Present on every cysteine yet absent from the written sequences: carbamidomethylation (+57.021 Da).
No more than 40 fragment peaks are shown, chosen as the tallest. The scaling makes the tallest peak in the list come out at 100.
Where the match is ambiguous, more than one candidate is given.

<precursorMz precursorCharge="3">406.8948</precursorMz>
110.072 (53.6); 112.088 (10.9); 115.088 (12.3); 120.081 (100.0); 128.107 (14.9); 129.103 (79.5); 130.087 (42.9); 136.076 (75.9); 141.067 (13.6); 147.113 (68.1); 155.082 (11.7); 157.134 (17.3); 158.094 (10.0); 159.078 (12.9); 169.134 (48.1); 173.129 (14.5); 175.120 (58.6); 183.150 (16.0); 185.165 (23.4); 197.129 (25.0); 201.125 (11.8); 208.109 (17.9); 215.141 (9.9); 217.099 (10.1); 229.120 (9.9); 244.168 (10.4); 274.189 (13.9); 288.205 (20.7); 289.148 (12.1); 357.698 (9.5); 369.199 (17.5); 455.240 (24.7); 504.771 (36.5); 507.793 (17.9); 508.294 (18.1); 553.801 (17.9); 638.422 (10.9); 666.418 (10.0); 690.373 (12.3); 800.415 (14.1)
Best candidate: VAMRALGFEPK
Est. probability: 90%
Modifications: none; Calculated mass: 1217.6591 Da; Intensity explained: 33%; Backbone bonds with an ion: 4 of 10; Observed mass: 1217.663 Da; Residues the ladder does not order: V1-A5, G7-E9
Annotated peaks:
  112.088 immonium R-NH3
  120.081 immonium F
  129.103 y1-H2O
  130.087 y1-NH3
  147.113 y1
  244.168 y2
  289.148 y5++
  690.373 y6

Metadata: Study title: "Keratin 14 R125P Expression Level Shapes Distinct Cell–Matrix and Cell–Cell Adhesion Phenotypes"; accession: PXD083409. In terms of species, the sample is from Homo sapiens. Enzyme used for proteolysis: trypsin. Acquisition instrument: Q Exactive HF.